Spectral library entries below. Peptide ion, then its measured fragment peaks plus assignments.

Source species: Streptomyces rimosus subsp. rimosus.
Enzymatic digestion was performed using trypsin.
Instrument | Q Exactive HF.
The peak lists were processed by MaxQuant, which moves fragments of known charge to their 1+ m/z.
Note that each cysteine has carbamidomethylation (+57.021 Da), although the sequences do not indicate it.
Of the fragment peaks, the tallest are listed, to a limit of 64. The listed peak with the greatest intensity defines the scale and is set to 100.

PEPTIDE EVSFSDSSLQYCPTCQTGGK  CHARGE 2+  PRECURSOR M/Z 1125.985
175.1192 : 15
191.0876 : 6
201.1238 : 14 a2
204.1340 : 4 y2
207.1124 : 7 int SF-CO
211.1070 : 3 b2-H2O
229.1189 : 6 b2
235.1064 : 9 int SF
261.1558 : 13 y3
276.1670 : 17
280.1297 : 6
290.0981 : 4 int SDS
298.1401 : 12 b3-H2O
316.1522 : 5 b3
322.1405 : 4 int SFS
350.1342 : 3 int FSD
362.2041 : 12 y4
399.2032 : 4
417.2144 : 6
419.1557 : 4
437.1684 : 8 int SFSD
445.2091 : 9 b4-H2O
473.2361 : 3 y5-NH3
487.2031 : 4
490.2713 : 5
532.2432 : 6 b5-H2O
540.2605 : 7
647.2627 : 5 b6-H2O
650.2945 : 16 y6
686.3499 : 4
687.3571 : 10
734.3021 : 4 b7-H2O
751.3423 : 4 y7
752.3252 : 4
803.3210 : 3
830.3783 : 11 y8-H2O
848.3946 : 100 y8
900.5253 : 6
934.4257 : 5 b9-H2O
991.4000 : 10 y9-NH3
1008.4247 : 64 y9
1062.5177 : 4
1108.5562 : 9
1171.4897 : 55 y10
1212.6227 : 4
1281.5515 : 4 y11-H2O
1282.5200 : 24 y11-NH3
1299.5507 : 28 y11
1352.5870 : 7
1353.6154 : 3
1370.6486 : 4
1387.6840 : 39
1412.6431 : 10 y12
1413.6227 : 6
1414.6447 : 3
1499.6707 : 16 y13
1586.6970 : 12 y14
1701.7336 : 14 y15
1788.7546 : 6 y16
1789.7676 : 8 y16 M+1
1801.8690 : 6
1894.9510 : 6
1914.9918 : 8
1936.8781 : 12
Confidence: high